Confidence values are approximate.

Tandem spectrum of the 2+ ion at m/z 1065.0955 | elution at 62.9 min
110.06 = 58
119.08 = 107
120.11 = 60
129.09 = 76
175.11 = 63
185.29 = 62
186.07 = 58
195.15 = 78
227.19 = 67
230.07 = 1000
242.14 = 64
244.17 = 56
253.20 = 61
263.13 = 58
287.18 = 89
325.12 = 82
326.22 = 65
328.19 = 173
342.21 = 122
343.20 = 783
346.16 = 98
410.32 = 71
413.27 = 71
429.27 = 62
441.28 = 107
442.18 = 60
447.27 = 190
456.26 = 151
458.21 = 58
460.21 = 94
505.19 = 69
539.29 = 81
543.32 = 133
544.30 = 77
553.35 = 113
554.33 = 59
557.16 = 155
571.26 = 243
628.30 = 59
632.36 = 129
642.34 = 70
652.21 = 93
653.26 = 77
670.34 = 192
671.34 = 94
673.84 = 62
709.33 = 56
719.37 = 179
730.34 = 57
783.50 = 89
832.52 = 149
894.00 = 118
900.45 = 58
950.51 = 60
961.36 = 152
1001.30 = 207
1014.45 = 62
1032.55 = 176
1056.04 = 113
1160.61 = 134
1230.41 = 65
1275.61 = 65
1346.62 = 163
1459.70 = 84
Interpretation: TQLIDVIADKAELSK[Carbamidomethyl]TQAK [90%]
Mods: carbamidomethylation on K15 | Calculated mass: 2128.1739 Da | Precursor mass error: +1.2 ppm | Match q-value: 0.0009 | Residues the ladder does not order: T1-Q2, Q17-K19
Ions assigned: {"y1-H2O": 129.09, "b2": 230.07, "b3-H2O": 325.12, "y3-H2O": 328.19, "b3": 343.20, "y3": 346.16, "y4-H2O": 429.27, "y4": 447.27, "b4": 456.26, "a5": 543.32, "b5-H2O": 553.35, "b5": 571.26, "y5": 632.36, "a6": 642.34, "b6-H2O": 652.21, "b6": 670.34, "b6 M+1": 671.34, "y12++": 673.84, "y6": 719.37, "y13++": 730.34, "b7": 783.50, "y7": 832.52, "y16++": 894.00, "y17++": 950.51, "y8": 961.36, "y9": 1032.55, "precursor-H2O++": 1056.04, "y10": 1160.61, "y11": 1275.61, "y12": 1346.62, "y13": 1459.70}

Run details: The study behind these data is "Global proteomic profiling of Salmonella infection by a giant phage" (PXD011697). The sample comes from Salmonella phage SPN3US. The sample: material: cells; medium: M9CA medium with glucose. Proteolytic enzyme: trypsin. Acquisition was done on Orbitrap Fusion Lumos. Low-resolution MS/MS; allow 0.5 m/z on fragment masses.